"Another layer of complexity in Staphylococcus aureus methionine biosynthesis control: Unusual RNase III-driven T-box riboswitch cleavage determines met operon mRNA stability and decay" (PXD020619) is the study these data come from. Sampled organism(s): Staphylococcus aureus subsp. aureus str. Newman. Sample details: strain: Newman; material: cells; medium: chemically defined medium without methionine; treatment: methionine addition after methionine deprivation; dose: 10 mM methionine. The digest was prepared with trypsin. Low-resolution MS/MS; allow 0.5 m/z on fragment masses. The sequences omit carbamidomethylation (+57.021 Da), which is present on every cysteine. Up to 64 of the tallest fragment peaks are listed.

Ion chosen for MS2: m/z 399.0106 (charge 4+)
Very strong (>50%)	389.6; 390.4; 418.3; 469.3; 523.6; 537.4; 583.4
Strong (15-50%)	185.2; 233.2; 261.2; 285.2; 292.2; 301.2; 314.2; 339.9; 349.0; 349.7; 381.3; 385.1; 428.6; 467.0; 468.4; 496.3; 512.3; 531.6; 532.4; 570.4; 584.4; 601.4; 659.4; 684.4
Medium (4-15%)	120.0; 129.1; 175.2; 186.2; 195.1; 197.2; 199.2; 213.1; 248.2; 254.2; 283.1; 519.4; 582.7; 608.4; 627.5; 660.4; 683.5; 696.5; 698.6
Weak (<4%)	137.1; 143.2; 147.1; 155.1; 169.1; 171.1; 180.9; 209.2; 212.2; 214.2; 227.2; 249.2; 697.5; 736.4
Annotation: no ion series assigned
Interpretation: unknown
Observed mass: 1592.013 Da